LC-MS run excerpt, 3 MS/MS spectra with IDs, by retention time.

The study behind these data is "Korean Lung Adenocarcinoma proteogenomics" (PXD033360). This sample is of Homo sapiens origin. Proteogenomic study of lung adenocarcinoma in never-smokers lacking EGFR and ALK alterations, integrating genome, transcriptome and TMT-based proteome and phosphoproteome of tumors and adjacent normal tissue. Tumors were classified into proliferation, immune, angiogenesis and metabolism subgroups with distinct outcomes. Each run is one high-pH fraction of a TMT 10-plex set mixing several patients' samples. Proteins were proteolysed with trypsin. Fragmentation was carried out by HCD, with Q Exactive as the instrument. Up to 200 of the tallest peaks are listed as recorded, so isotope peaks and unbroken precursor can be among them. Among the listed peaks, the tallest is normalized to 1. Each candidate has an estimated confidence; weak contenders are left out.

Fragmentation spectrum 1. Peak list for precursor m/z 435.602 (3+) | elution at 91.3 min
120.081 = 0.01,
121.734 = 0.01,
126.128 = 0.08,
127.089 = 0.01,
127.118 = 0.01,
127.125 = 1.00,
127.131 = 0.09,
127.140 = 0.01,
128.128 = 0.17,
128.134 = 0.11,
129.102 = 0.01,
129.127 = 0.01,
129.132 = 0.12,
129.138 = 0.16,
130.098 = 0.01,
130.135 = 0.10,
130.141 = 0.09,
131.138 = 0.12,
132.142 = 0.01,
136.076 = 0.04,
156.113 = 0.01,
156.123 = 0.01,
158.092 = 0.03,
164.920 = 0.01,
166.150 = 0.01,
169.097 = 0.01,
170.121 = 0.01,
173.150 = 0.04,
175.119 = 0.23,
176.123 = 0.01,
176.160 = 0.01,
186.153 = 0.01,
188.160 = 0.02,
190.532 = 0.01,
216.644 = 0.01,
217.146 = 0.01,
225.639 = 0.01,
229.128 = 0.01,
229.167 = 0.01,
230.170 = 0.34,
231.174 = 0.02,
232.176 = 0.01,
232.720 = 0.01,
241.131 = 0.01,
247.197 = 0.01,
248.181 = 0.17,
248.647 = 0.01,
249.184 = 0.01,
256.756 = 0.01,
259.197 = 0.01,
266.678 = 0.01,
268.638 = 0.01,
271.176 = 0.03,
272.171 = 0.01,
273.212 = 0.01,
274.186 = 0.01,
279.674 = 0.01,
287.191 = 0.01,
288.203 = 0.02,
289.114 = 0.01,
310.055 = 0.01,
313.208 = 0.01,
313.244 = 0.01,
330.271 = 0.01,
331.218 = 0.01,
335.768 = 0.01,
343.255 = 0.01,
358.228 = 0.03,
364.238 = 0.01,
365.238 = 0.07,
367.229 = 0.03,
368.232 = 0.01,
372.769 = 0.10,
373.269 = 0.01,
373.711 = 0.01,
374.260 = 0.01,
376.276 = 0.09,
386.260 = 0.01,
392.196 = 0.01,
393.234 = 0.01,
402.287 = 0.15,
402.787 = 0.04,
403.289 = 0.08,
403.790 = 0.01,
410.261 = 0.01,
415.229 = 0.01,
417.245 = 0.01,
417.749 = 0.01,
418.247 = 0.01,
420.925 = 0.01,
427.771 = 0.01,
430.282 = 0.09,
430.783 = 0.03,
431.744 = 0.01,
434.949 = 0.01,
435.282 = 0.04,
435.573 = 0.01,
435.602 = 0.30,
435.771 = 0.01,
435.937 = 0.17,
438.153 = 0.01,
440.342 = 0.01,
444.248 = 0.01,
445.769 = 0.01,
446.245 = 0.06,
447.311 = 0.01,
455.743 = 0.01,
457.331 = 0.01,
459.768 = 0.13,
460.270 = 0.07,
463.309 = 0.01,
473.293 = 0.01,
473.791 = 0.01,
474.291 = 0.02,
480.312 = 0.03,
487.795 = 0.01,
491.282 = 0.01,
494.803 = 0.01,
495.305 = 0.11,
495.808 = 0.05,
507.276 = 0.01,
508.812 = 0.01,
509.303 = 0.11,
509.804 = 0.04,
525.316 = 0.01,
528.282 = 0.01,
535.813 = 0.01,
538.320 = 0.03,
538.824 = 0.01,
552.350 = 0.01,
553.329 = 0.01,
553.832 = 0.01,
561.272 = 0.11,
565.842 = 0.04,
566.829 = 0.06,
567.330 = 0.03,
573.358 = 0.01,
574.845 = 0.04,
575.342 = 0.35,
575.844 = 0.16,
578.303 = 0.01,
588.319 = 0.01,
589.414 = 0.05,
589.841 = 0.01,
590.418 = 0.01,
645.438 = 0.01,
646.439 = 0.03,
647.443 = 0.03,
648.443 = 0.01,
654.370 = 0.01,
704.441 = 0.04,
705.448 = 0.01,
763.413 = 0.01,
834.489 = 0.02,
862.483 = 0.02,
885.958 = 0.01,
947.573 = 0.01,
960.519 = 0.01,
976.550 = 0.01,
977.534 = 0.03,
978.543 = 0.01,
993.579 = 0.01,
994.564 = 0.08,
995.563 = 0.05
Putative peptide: [TMT6plex]-TDDK[TMT6plex]VIR, probability 99%
Explained peaks:
- 126.13: reporter
- 127.12: reporter
- 127.13: reporter
- 127.13: reporter
- 128.13: reporter
- 128.13: reporter
- 129.13: reporter
- 129.13: reporter
- 129.14: reporter
- 130.14: reporter
- 130.14: reporter
- 131.14: reporter
- 132.14: reporter iso1
- 158.09: y1-17
- 175.12: y1
- 176.12: y1 iso1
- 230.17: tag ion
- 231.17: tag ion iso1
- 271.18: y2-17
- 287.19: y5^3
- 288.20: y2
- 331.22: b1
- 372.77: y4^2
- 373.27: y4^2 iso1
- 418.25: a2
- 430.28: y5^2
- 430.78: y5^2 iso1
- 435.60: p^3
- 435.94: p^3 iso1
- 446.25: b2
- 459.77: b4^2
- 460.27: b4^2 iso1
- 487.80: y6^2
- 509.30: b5^2
- 509.80: b5^2 iso1
- 561.27: b3
- 565.84: b6^2
- 588.32: int DDK[TMT6plex]

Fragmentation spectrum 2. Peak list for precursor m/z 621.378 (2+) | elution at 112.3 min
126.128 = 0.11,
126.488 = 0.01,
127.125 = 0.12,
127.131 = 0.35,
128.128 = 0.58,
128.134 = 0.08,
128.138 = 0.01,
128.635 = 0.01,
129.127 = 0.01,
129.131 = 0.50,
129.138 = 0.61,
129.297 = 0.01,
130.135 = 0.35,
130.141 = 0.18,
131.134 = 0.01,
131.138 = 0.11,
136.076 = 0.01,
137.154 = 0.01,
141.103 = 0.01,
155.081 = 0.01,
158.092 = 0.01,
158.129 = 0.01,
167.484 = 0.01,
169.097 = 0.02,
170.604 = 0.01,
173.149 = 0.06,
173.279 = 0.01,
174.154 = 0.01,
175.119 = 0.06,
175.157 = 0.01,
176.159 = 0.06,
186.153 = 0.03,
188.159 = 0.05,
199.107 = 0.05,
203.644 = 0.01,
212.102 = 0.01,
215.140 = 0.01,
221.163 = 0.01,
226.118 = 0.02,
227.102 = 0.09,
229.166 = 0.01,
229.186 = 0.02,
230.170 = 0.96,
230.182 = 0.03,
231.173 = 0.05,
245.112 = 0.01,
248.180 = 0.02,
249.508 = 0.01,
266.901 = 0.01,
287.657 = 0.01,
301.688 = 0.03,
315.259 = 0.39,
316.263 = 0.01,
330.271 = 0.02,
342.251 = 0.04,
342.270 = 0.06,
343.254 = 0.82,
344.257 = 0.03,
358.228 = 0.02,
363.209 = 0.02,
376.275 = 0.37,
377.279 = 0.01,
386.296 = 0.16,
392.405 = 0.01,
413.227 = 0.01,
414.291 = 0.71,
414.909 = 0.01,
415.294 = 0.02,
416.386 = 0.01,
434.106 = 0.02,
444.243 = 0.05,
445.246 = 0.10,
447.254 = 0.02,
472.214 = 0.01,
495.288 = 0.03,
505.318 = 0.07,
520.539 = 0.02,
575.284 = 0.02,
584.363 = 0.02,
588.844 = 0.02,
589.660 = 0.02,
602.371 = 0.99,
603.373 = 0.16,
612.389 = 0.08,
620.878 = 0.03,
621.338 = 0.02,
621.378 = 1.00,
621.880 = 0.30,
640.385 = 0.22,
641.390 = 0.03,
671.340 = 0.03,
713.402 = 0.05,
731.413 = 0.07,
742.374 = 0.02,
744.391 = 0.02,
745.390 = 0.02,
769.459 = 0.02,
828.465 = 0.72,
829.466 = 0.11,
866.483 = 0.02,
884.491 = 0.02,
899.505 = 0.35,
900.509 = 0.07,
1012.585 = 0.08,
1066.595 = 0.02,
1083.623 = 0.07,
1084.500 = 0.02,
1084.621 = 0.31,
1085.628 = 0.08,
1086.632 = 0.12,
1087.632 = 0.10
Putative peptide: [TMT6plex]-LAPEPEK[TMT6plex], probability 99%
Explained peaks:
- 126.13: reporter
- 127.13: reporter
- 127.13: reporter
- 128.13: reporter
- 128.13: reporter
- 128.14: reporter
- 129.13: reporter
- 129.13: reporter
- 129.14: reporter
- 130.14: reporter
- 130.14: reporter
- 131.13: reporter
- 131.14: reporter
- 141.10: int AP-28
- 169.10: int AP
- 199.11: int PE-28
- 227.10: int PE
- 230.17: tag ion
- 231.17: tag ion iso1
- 315.26: a1
- 316.26: a1 iso1
- 343.25: b1
- 344.26: b1 iso1
- 376.28: y1
- 377.28: y1 iso1
- 386.30: a2
- 414.29: b2
- 415.29: b2 iso1
- 505.32: y2
- 584.36: y3-18
- 602.37: y3
- 603.37: y3 iso1
- 612.39: a4
- 621.38: p^2
- 621.88: p^2 iso1
- 640.39: b4
- 641.39: b4 iso1
- 713.40: y4-18
- 731.41: y4
- 828.47: y5
- 829.47: y5 iso1
- 866.48: b6
- 899.51: y6
- 900.51: y6 iso1

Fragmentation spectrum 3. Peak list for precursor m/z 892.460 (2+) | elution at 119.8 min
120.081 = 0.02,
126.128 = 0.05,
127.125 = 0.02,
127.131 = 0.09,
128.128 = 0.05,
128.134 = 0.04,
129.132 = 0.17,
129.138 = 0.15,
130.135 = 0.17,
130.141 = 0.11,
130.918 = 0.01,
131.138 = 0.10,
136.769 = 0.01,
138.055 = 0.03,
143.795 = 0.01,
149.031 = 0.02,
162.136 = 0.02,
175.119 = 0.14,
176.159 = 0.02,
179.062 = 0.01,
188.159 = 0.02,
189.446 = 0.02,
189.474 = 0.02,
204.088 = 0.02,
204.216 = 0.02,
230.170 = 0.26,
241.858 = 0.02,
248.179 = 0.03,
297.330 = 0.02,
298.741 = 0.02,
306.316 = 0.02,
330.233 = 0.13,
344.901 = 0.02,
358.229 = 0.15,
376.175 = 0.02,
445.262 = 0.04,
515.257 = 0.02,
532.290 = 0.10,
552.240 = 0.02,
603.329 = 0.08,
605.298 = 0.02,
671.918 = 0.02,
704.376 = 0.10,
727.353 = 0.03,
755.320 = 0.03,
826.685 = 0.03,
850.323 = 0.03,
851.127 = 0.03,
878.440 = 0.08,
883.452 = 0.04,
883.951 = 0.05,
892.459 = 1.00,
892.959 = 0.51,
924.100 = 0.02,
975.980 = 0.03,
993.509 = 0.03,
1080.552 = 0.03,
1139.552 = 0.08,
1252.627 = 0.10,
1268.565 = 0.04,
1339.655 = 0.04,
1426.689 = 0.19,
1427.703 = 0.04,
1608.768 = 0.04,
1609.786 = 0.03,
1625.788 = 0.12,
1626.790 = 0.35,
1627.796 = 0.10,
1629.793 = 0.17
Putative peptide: [TMT6plex]-QSSATSSFGGLGGGSVR, probability 99%
Explained peaks:
- 120.08: imm. F
- 126.13: reporter
- 127.13: reporter
- 127.13: reporter
- 128.13: reporter
- 128.13: reporter
- 129.13: reporter
- 129.14: reporter
- 130.14: reporter
- 130.14: reporter
- 131.14: reporter
- 175.12: y1
- 230.17: tag ion
- 330.23: a1
- 358.23: b1
- 445.26: b2
- 532.29: b3
- 603.33: b4
- 704.38: b5
- 878.44: b7
- 883.45: p-18^2
- 883.95: p-18^2 iso1
- 892.46: p^2
- 892.96: p^2 iso1
- 993.51: y11
- 1139.55: b10
- 1252.63: b11
- 1339.66: y15
- 1426.69: y16
- 1427.70: y16 iso1